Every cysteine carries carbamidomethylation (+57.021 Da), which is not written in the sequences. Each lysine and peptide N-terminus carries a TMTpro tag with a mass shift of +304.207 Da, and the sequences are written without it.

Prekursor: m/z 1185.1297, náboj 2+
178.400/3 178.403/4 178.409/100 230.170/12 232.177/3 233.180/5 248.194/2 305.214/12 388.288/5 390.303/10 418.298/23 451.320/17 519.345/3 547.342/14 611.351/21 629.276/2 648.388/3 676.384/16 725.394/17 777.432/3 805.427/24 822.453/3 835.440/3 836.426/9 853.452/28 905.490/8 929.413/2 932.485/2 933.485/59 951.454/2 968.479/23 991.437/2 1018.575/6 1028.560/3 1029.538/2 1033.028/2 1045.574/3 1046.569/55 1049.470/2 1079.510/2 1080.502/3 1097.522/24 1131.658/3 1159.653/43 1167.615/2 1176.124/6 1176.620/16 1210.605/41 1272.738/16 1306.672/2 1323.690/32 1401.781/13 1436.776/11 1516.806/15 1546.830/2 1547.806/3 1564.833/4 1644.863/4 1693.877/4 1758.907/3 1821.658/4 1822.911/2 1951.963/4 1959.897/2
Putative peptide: LEEEQIILEDQNCK
Probability: 0.99
Also possible: none in contention
PTMs: only the fixed ones
Elemental formula: C89[13C]14H171N21[15N]4O35S
Error: +0.3 ppm
Cleavages seen: 13 of 13
Protein: Myosin-9 (MYH9, P35579)
Location: 976-989
Taxon: Homo sapiens
Order taken from the database: none
Ions assigned: 305.21 -> whole tag, 390.30 -> a1, 418.30 -> b1, 451.32 -> y1, 519.35 -> a2, 547.34 -> b2, 611.35 -> y2, 648.39 -> a3, 676.38 -> b3, 725.39 -> y3, 777.43 -> a4, 805.43 -> b4, 835.44 -> y4-H2O, 836.43 -> y4-NH3, 853.45 -> y4, 905.49 -> a5, 933.49 -> b5, 951.45 -> y5-NH3, 968.48 -> y5, 1018.58 -> a6, 1028.56 -> b6-H2O, 1029.54 -> b6-NH3, 1046.57 -> b6, 1079.51 -> y6-H2O, 1080.50 -> y6-NH3, 1097.52 -> y6, 1131.66 -> a7, 1159.65 -> b7, 1176.12 -> precursor-H2O^2+, 1176.62 -> precursor-NH3^2+, 1210.61 -> y7, 1272.74 -> b8, 1306.67 -> y8-NH3, 1323.69 -> y8, 1401.78 -> b9, 1436.78 -> y9, 1516.81 -> b10, 1546.83 -> y10-H2O, 1547.81 -> y10-NH3, 1564.83 -> y10, 1644.86 -> b11, 1693.88 -> y11, 1758.91 -> b12, 1822.91 -> y12, 1951.96 -> y13

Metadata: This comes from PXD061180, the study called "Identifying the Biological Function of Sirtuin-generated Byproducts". The sample material stems from Homo sapiens. The sample: strain: HCT116; material: cell lysate; extract: soluble fraction after 48-58 °C heat gradient; multiplexed treatments: water control, O-acetyl-ADP-ribose, ADP-ribose, nicotinamide, NAD, AMP (1 mM each). The sample was digested using trypsin. Spectra were acquired by HCD fragmentation; the instrument was Orbitrap Fusion Lumos.